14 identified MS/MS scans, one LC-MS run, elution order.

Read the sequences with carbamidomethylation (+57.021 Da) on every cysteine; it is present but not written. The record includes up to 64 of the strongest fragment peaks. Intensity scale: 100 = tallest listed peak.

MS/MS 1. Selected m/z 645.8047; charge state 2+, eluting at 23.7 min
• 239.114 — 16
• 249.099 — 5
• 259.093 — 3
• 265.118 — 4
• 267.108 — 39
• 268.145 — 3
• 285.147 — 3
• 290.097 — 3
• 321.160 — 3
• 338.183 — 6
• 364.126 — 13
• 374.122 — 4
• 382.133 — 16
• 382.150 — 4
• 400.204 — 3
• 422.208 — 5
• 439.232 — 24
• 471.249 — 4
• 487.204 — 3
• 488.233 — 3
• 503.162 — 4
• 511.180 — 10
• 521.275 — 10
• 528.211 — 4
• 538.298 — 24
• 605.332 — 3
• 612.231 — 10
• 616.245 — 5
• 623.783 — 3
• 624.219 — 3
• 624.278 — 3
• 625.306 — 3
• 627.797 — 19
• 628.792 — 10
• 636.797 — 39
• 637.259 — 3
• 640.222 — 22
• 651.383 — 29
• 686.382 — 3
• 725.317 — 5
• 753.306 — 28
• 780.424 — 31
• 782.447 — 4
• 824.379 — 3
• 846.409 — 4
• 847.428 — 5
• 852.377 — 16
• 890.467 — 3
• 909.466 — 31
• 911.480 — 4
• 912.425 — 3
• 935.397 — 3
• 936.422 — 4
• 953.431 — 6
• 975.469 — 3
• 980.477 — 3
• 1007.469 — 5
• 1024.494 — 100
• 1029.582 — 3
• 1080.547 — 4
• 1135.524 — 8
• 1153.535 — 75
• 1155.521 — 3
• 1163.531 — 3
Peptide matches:
1) HEDEELVTYR | 0.99
Monoisotopic mass: 1289.5888 Da
Precursor mass error: +4.7 ppm
Intensity explained: 81%
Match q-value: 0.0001
Ions assigned:
239.114,a2
249.099,b2-H2O
259.093,internal EE
265.118,internal TY
267.108,b2
321.160,y2-NH3
338.183,y2
364.126,b3-H2O
374.122,internal EDE
382.133,b3
422.208,y3-NH3
439.232,y3
471.249,internal EELV
487.204,internal DEEL
503.162,internal EDEE
511.180,b4
521.275,y4-NH3
538.298,y4
636.797,p-H2O^2
640.222,b5
651.383,y5
753.306,b6
780.424,y6
824.379,a7
852.377,b7
909.466,y7
935.397,b8-H2O
953.431,b8
1007.469,y8-NH3
1024.494,y8
1135.524,y9-H2O
1153.535,y9

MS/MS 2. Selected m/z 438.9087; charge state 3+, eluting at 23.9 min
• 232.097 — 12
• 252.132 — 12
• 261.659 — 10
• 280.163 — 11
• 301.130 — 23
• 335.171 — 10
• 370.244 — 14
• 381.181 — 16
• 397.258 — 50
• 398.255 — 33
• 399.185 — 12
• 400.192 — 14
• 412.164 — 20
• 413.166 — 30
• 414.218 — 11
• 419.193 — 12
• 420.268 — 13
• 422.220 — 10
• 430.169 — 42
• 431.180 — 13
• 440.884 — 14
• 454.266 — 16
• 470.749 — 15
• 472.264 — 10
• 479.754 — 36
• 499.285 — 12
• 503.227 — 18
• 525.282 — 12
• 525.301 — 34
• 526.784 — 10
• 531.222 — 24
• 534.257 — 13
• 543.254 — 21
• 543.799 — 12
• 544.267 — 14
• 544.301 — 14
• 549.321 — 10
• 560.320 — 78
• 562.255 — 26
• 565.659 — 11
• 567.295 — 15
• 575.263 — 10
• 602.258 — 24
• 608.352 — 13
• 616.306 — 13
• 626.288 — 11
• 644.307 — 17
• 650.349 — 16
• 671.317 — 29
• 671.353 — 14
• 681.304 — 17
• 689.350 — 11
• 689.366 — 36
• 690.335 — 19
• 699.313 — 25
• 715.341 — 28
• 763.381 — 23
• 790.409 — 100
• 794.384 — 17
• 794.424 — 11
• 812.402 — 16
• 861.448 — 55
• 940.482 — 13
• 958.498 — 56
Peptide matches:
1) DLKPATEYHLK | 0.99
Monoisotopic mass: 1313.6980 Da
Precursor mass error: +4.8 ppm
Intensity explained: 50%
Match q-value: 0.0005
Ions assigned:
397.258,y3
399.185,internal PATE
412.164,internal EYH-H2O
422.220,y7-H2O^2
430.169,internal EYH
454.266,b4
470.749,y8-H2O^2
479.754,y8^2
525.301,b5
531.222,internal TEYH
543.254,internal EYHL
543.799,y9^2
544.301,y9^2 isotope
560.320,y4
671.353,y5-H2O
689.366,y5
699.313,internal PATEYH
790.409,y6
861.448,y7
940.482,y8-H2O
958.498,y8

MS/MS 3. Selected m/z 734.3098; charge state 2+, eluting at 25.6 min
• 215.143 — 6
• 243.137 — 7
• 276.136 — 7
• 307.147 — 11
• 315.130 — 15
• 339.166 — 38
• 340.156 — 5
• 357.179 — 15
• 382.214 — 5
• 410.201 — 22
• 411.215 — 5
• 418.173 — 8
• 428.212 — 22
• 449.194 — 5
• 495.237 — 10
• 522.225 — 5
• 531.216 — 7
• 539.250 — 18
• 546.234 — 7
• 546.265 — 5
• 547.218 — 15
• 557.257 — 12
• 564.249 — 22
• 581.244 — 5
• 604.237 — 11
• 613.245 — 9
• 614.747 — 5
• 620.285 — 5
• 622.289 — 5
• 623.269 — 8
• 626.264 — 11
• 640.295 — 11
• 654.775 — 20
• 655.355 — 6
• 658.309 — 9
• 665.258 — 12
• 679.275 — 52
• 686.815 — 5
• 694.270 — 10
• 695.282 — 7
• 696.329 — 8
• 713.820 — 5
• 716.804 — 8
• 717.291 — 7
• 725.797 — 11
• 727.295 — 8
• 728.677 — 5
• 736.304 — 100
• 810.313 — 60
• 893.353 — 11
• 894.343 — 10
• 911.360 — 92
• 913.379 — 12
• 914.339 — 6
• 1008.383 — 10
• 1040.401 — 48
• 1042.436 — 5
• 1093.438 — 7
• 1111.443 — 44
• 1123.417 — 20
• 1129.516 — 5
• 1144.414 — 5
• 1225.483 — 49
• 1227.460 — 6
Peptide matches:
1) EINAETMDQECK | 0.99
Monoisotopic mass: 1466.6017 Da
Precursor mass error: +2.2 ppm
Intensity explained: 64%
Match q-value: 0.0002
Ions assigned:
215.143,a2
243.137,b2
307.147,y2
315.130,internal NAE
339.166,b3-H2O
340.156,b3-NH3
357.179,b3
410.201,b4-H2O
418.173,y3-H2O
428.212,b4
539.250,b5-H2O
546.234,y4-H2O
547.218,y4-NH3
557.257,b5
564.249,y4
604.237,y10-H2O^2
613.245,y10^2
640.295,b6-H2O
658.309,b6
679.275,y5
725.797,p-NH3^2
810.313,y6
893.353,y7-H2O
894.343,y7-NH3
911.360,y7
1040.401,y8
1093.438,y9-H2O
1111.443,y9
1225.483,y10

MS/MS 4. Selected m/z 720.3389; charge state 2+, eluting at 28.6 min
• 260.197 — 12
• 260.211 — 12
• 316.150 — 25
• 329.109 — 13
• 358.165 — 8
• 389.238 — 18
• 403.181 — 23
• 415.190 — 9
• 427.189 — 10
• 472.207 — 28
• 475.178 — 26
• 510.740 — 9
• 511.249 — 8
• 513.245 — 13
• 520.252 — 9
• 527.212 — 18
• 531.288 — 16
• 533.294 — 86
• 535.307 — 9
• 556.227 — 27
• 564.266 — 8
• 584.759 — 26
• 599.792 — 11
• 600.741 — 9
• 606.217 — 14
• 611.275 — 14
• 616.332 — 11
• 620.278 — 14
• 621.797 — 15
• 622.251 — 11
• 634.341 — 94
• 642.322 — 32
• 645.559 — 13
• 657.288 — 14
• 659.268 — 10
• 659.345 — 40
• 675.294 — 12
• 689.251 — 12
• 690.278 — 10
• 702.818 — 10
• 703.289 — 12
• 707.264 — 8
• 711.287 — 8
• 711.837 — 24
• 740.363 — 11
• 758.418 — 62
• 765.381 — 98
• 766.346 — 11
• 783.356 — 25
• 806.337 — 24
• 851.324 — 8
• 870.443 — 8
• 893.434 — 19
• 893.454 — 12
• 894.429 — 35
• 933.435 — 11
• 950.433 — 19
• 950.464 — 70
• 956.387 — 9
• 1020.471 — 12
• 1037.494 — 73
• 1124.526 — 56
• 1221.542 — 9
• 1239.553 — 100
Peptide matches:
1) SIDSSGQMTGSELK | 0.99
Monoisotopic mass: 1438.6610 Da
Precursor mass error: +1.6 ppm
Intensity explained: 56%
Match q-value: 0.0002
Ions assigned:
260.197,y2
316.150,b3
389.238,y3
403.181,b4
472.207,b5-H2O
510.740,y10-NH3^2
533.294,y5
611.275,y12-H2O^2
616.332,y6-H2O
620.278,y12^2
634.341,y6
657.288,b7-H2O
675.294,b7
765.381,y7
806.337,b8
893.434,y8
933.435,y9-NH3
950.464,y9
1020.471,y10-NH3
1037.494,y10
1124.526,y11
1221.542,y12-H2O
1239.553,y12

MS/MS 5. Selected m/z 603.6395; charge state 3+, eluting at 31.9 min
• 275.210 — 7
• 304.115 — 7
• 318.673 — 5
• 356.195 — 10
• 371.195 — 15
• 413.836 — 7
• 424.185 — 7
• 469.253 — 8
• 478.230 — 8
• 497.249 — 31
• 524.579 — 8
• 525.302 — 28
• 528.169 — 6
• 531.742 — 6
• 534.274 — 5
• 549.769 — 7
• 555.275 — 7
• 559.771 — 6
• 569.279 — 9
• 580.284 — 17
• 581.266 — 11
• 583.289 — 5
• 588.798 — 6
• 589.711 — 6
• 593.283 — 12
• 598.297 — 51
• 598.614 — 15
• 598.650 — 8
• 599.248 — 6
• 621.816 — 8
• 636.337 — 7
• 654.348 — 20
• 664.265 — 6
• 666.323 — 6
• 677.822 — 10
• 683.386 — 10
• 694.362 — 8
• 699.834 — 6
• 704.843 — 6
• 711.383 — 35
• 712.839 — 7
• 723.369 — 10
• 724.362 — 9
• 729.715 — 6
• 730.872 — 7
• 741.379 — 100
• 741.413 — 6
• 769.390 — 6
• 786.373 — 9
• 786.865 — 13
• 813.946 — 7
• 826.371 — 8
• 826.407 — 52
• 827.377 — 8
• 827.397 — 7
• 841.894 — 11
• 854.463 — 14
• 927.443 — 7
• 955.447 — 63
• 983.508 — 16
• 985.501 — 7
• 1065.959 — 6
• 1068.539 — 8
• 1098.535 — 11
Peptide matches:
1) DRPQTLDEISESYKK | 0.99
Monoisotopic mass: 1807.8952 Da
Precursor mass error: +0.8 ppm
Intensity explained: 71%
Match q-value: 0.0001
Ions assigned:
275.210,y2
304.115,internal SES
318.673,y5-H2O^2
356.195,b6^2
371.195,y6^2
469.253,a4
478.230,b8^2
497.249,b4
525.302,y4
549.769,y9^2
555.275,internal PQTLD
569.279,b10-H2O^2
580.284,b5-H2O
581.266,b5-NH3
598.297,b5
636.337,y5-H2O
654.348,y5
677.822,b12-NH3^2
683.386,a6
694.362,b6-NH3
711.383,b6
723.369,y6-H2O
724.362,y6-NH3
741.379,y6
769.390,y13^2
826.407,b7
854.463,y7
955.447,b8
983.508,y8
1068.539,b9
1098.535,y9

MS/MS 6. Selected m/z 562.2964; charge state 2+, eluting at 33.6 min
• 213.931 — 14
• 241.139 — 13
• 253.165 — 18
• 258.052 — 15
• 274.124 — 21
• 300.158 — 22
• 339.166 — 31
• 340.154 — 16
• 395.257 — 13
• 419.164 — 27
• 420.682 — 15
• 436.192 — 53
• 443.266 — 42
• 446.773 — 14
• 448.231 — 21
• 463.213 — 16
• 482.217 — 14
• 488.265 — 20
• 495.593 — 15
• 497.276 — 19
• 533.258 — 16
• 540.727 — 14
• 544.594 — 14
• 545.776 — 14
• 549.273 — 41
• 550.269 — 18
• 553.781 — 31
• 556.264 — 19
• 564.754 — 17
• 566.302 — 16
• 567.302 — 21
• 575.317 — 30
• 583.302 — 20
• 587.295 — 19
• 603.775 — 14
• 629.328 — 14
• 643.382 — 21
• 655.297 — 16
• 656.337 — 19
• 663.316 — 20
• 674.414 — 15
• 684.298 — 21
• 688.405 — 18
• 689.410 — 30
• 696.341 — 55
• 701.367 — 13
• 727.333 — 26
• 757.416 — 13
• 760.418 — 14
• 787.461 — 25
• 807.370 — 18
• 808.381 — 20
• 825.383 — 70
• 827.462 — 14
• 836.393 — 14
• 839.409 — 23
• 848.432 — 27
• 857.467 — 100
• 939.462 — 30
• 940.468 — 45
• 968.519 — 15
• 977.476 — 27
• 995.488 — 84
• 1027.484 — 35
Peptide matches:
1) KGLEFLCEK | 0.99
Monoisotopic mass: 1122.5743 Da
Precursor mass error: +3.5 ppm
Intensity explained: 33%
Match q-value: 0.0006
Ions assigned:
300.158,internal GLE
340.154,y5-NH3^2
419.164,y3-NH3
436.192,y3
549.273,y4
553.781,p-NH3^2
575.317,b5
688.405,b6
696.341,y5
807.370,y6-H2O
825.383,y6
848.432,b7
977.476,b8
995.488,y8

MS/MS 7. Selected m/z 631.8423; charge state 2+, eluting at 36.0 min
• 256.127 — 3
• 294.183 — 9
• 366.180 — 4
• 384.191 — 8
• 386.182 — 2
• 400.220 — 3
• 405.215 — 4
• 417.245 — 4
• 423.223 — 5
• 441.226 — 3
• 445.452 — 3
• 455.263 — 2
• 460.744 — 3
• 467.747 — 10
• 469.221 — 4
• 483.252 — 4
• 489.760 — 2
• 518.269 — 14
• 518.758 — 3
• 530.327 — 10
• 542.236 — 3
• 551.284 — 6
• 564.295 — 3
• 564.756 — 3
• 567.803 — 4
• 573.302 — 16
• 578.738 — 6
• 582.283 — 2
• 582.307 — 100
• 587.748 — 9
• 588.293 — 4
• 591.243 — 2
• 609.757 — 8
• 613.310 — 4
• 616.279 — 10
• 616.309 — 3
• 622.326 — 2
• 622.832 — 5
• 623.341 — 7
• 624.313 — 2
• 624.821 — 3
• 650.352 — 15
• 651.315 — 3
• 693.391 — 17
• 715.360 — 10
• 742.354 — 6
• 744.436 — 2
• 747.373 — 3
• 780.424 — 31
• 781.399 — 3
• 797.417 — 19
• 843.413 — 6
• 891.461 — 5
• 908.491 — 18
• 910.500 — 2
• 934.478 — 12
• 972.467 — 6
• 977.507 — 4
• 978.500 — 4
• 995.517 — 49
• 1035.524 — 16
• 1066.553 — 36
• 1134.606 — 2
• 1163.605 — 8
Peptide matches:
1) VPASQSYILER | 0.99
Monoisotopic mass: 1261.6667 Da
Precursor mass error: +2.7 ppm
Intensity explained: 56%
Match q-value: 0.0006
Ions assigned:
256.127,internal PAS
384.191,internal PASQ
400.220,y3-NH3
417.245,y3
455.263,a5
483.252,b5
530.327,y4
573.302,y10-H2O^2
582.307,y10^2
622.832,p-H2O^2
693.391,y5
780.424,y6
891.461,y7-NH3
908.491,y7
977.507,y8-H2O
995.517,y8
1066.553,y9
1163.605,y10

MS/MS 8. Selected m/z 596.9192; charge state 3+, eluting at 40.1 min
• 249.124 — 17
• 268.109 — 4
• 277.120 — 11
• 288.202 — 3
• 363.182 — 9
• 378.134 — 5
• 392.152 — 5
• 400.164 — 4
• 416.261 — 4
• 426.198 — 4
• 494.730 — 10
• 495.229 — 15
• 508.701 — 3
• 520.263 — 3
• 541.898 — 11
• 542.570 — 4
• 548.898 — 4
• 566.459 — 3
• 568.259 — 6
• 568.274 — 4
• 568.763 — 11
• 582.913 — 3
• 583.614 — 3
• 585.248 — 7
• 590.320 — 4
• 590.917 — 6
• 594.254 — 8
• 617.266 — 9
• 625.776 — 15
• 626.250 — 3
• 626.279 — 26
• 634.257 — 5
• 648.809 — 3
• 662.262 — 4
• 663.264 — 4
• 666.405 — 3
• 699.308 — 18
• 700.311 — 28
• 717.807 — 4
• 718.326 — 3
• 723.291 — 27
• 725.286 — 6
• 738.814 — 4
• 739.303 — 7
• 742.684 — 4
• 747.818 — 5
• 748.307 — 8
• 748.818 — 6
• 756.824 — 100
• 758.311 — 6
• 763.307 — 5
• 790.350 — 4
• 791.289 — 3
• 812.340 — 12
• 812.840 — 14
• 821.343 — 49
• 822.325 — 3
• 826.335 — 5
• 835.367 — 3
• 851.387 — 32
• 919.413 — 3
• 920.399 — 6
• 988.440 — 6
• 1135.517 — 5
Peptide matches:
1) FEDFDFHKECAGMR | 0.99
Monoisotopic mass: 1787.7396 Da
Precursor mass error: -2.1 ppm
Intensity explained: 62%
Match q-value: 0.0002
Ions assigned:
249.124,a2
277.120,b2
363.182,y3
378.134,internal DFD
392.152,b3
400.164,internal DFH
426.198,y7^2
494.730,y8^2
568.259,y9^2
590.917,p-H2O^3
594.254,y5
617.266,y10-NH3^2
625.776,y10^2
699.308,y11^2
723.291,y6
747.818,y12-H2O^2
748.307,y12-NH3^2
756.824,y12^2
812.340,y13-H2O^2
812.840,y13-NH3^2
821.343,y13^2
851.387,y7
988.440,y8
1135.517,y9

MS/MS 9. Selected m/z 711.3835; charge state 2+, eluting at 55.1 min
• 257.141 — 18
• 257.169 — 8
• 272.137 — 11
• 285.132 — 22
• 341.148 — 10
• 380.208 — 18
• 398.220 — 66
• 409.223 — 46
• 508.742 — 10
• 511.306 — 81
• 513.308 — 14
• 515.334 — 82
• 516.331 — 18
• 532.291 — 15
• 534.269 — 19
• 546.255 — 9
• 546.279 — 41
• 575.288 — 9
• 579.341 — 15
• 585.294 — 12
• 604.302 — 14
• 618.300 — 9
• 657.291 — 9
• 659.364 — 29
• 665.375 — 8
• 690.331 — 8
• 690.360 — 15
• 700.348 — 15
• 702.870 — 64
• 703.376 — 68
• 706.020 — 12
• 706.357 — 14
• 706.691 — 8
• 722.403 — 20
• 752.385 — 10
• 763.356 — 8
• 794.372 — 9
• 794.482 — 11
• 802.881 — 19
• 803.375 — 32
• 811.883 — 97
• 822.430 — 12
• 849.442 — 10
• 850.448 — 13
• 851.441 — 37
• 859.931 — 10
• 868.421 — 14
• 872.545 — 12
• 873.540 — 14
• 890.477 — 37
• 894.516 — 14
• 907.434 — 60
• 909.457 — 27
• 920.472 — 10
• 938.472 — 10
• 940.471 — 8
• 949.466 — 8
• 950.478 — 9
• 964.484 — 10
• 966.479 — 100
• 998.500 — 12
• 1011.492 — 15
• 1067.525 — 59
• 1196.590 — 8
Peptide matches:
1) RDFIPYDQLVR | 0.90
Monoisotopic mass: 1420.7463 Da
Precursor mass error: +4.3 ppm
Intensity explained: 22%
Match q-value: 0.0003
Ions assigned:
272.137,b2
515.334,y4
532.291,b4
702.870,p-NH3^2
703.376,p-NH3^2 isotope
890.477,y7
907.434,b7

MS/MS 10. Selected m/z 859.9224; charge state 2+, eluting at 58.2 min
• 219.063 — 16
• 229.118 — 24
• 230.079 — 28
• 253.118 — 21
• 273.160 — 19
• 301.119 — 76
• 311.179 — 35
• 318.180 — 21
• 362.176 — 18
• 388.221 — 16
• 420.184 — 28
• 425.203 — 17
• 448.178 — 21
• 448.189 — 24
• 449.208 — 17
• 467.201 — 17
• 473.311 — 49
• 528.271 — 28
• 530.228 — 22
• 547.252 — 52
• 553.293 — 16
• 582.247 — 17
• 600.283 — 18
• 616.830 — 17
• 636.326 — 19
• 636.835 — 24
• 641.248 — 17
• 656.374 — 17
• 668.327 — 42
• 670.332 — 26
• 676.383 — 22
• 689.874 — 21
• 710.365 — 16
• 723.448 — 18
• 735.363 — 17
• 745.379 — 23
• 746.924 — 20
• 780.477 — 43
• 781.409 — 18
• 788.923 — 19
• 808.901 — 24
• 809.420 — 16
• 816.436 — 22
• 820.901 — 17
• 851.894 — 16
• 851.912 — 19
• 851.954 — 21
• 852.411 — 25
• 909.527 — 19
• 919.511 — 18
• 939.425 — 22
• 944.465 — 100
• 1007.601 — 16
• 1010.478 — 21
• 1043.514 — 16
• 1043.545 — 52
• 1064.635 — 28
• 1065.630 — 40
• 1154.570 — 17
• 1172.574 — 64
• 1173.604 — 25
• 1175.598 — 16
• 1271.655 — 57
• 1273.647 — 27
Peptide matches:
1) NDAFVEVYLDKDYK | 0.99
Monoisotopic mass: 1717.8199 Da
Precursor mass error: +6.0 ppm
Intensity explained: 40%
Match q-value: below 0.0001
Ions assigned:
230.079,b2
301.119,b3
318.180,internal AFV
420.184,a4
425.203,y3
448.178,b4
530.228,b5-NH3
547.252,b5
553.293,y4
636.326,y10^2
668.327,y5
745.379,y12^2
781.409,y6
944.465,y7
1043.545,y8
1154.570,y9-H2O
1172.574,y9
1271.655,y10

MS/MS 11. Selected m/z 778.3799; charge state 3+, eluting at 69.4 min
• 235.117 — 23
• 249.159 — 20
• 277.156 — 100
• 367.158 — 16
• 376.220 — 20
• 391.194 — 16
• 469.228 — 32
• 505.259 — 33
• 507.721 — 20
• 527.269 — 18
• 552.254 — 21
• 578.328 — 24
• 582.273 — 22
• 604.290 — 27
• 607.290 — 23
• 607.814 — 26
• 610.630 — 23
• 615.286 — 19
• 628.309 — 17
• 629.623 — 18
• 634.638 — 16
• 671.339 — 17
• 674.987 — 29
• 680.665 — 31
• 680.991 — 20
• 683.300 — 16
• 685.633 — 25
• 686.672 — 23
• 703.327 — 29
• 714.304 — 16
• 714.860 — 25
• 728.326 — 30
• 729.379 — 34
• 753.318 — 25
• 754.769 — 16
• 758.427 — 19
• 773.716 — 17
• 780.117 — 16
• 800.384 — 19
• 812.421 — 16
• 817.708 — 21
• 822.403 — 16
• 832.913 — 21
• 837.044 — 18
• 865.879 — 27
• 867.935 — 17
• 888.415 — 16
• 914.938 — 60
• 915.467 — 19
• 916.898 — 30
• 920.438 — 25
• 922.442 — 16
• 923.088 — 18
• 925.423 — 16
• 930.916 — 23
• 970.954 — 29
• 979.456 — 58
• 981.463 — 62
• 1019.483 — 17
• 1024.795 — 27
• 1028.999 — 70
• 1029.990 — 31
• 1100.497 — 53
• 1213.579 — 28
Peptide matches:
1) YIVETQGDTLLPHYYAMYR | 0.90
Monoisotopic mass: 2332.1198 Da
Precursor mass error: -0.8 ppm
Intensity explained: 37%
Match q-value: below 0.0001
Ions assigned:
235.117,y3^2
249.159,a2
277.156,b2
376.220,b3
469.228,y3
505.259,b4
607.290,y9^2
703.327,y5
800.384,y13^2
888.415,b8-H2O
914.938,y15^2
970.954,y16-NH3^2
979.456,y16^2
1028.999,y17^2
1100.497,y8
1213.579,y9

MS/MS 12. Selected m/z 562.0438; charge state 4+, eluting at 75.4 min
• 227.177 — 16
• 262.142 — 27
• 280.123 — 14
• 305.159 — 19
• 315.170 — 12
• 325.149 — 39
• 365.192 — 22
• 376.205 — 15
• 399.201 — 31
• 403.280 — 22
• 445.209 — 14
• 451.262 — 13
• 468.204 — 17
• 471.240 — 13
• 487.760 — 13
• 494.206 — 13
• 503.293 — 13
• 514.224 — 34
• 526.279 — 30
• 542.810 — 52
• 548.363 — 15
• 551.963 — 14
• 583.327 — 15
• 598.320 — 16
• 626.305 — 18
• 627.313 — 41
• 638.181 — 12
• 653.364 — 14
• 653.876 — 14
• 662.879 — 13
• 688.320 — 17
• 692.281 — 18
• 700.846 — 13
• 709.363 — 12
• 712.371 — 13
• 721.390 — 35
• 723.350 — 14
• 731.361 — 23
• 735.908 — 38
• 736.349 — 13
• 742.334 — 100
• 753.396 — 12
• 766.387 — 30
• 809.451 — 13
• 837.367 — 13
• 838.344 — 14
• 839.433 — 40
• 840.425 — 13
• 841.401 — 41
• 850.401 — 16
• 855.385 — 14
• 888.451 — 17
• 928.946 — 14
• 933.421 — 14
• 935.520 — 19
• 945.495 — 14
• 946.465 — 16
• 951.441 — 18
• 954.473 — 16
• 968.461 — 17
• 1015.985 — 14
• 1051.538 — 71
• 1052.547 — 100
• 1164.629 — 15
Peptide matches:
1) ILENVFNNHLPLVDLDHDK | 0.99
Monoisotopic mass: 2244.1539 Da
Precursor mass error: -3.5 ppm
Intensity explained: 34%
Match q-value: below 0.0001
Ions assigned:
227.177,b2
262.142,y2
305.159,y5-H2O^2
365.192,internal NHL
399.201,y3
514.224,y4
526.279,y9^2
627.313,y5
742.334,y6
841.401,y7
888.451,y15^2
945.495,y16^2
954.473,y8
1051.538,y9
1164.629,y10

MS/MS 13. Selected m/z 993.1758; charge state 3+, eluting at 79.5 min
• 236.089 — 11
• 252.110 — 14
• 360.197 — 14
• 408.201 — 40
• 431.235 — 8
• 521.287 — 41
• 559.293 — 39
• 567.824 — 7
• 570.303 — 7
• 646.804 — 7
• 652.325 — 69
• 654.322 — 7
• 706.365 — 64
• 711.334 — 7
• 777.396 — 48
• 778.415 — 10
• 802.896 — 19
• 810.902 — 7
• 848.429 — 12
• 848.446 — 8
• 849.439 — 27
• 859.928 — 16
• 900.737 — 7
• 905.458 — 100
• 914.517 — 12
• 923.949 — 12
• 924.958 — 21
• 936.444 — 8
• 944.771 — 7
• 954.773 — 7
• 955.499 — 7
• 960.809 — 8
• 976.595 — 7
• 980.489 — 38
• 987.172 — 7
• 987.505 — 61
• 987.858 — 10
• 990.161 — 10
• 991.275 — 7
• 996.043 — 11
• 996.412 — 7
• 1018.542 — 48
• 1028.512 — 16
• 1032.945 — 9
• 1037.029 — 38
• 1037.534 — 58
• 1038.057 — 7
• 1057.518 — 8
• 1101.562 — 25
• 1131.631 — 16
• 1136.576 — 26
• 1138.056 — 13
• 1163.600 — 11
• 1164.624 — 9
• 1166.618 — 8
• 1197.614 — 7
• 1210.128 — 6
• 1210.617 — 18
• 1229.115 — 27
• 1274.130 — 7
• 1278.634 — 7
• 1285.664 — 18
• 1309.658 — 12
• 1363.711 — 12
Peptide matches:
1) NHGVIMPDANKEQALNQLVGAAFGAAGQR | 0.90
Monoisotopic mass: 2976.4988 Da
Precursor mass error: +2.3 ppm
Intensity explained: 61%
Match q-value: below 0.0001
Ions assigned:
252.110,b2
360.197,y3
408.201,b4
431.235,y4
521.287,b5
559.293,y6
652.325,b6
706.365,y7
777.396,y8
848.429,y9
905.458,y10
987.172,p-H2O^3
987.505,b18^2
1028.512,b19-NH3^2
1037.029,b19^2
1037.534,b19^2 isotope
1136.576,b22^2
1163.600,y23^2
1210.128,b23^2
1229.115,y24^2
1274.130,b25^2
1285.664,y25^2
1309.658,b26^2
1363.711,y27^2

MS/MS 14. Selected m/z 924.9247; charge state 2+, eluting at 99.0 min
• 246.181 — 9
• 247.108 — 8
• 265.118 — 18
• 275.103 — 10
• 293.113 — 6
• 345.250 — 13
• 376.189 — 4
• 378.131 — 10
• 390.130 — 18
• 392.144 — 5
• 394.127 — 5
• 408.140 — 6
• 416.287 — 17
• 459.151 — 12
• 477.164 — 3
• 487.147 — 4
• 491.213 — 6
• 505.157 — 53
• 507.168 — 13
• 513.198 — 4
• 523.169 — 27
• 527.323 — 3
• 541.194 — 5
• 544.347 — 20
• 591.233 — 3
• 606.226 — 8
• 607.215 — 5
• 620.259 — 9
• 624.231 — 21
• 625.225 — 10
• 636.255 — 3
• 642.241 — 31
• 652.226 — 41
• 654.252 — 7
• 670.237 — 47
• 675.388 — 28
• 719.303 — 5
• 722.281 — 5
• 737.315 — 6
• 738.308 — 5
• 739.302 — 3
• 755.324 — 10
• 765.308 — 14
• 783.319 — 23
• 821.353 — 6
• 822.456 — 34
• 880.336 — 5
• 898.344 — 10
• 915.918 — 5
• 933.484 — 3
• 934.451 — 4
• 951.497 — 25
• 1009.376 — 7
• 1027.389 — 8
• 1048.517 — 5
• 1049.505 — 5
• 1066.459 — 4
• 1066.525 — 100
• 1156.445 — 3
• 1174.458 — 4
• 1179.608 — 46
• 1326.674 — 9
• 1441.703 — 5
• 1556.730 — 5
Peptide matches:
1) EYDDFIDEFMQAVVK | 0.99
Monoisotopic mass: 1847.8288 Da
Precursor mass error: +3.3 ppm
Intensity explained: 83%
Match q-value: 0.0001
Ions assigned:
246.181,y2
265.118,a2
275.103,b2-H2O
293.113,b2
345.250,y3
376.189,internal DFI
378.131,internal DDF
390.130,b3-H2O
392.144,internal DEF
394.127,internal YDD
408.140,b3
416.287,y4
491.213,internal DDFI
505.157,b4-H2O
523.169,b4
527.323,y5-NH3
541.194,internal YDDF
544.347,y5
642.241,a5
652.226,b5-H2O
670.237,b5
675.388,y6
755.324,a6
765.308,b6-H2O
783.319,b6
822.456,y7
880.336,b7-H2O
898.344,b7
915.918,p-H2O^2
933.484,y8-H2O
951.497,y8
1009.376,b8-H2O
1027.389,b8
1048.517,y9-H2O
1049.505,y9-NH3
1066.525,y9
1156.445,b9-H2O
1174.458,b9
1179.608,y10
1326.674,y11
1441.703,y12
1556.730,y13

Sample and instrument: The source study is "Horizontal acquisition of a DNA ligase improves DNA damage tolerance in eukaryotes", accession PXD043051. Sample: Adineta vaga. The sample: material: whole animal soluble protein extract. Enzyme: trypsin. MS used: timsTOF Pro.